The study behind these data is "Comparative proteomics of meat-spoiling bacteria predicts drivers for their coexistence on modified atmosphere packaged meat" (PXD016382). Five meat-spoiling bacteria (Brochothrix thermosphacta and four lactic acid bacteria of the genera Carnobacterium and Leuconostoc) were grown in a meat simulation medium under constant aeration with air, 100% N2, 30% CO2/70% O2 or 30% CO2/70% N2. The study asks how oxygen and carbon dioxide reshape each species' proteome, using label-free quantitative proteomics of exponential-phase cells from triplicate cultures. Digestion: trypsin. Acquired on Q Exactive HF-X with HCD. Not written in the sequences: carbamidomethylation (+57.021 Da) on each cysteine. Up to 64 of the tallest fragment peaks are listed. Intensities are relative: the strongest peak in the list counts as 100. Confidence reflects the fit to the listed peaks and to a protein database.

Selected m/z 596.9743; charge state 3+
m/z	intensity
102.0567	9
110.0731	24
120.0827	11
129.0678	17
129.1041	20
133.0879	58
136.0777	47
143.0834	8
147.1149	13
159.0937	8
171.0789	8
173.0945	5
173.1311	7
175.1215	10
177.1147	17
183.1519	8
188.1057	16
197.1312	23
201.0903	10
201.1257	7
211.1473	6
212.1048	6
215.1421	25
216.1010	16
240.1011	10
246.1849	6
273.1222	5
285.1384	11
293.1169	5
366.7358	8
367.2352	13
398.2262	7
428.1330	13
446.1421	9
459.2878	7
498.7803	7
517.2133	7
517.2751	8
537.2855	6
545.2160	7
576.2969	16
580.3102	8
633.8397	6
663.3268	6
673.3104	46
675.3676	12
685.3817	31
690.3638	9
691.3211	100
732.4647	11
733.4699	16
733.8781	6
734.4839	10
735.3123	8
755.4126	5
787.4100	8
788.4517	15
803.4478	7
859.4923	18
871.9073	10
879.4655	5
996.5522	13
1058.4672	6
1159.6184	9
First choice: NTGM[+15.9949]PIYHALVWQSR, probability 99%
Mods: oxidation on M4 | Formula: C80H121N23O22S | Precursor mass error: +13.0 ppm | Share of listed intensity explained: 31% | Bond coverage: 11 of 14 | From protein: Glycerol kinase (glpK, A0AAW8RBP6) | Location: 92-106 | Taxon: Carnobacterium divergens | Precursor neutral mass: 1787.901 Da | Residues the ladder does not order: N1-T2, W12-S14
Annotation: imm(H) = 110.0731 | imm(Y) = 136.0777 | imm(W) = 159.0937 | y1 = 175.1215 | a2 = 188.1057 | b2 = 216.1010 | b3 = 273.1222 | y8^2+ = 498.7803 | b5 = 517.2133 | y4 = 576.2969 | y9^2+ = 580.3102 | y5 = 675.3676 | y11^2+ = 685.3817 | y13-CH4SO^2+ = 755.4126 | y13^2+ = 787.4100 | y6 = 788.4517 | y7 = 859.4923 | y8 = 996.5522 | y9 = 1159.6184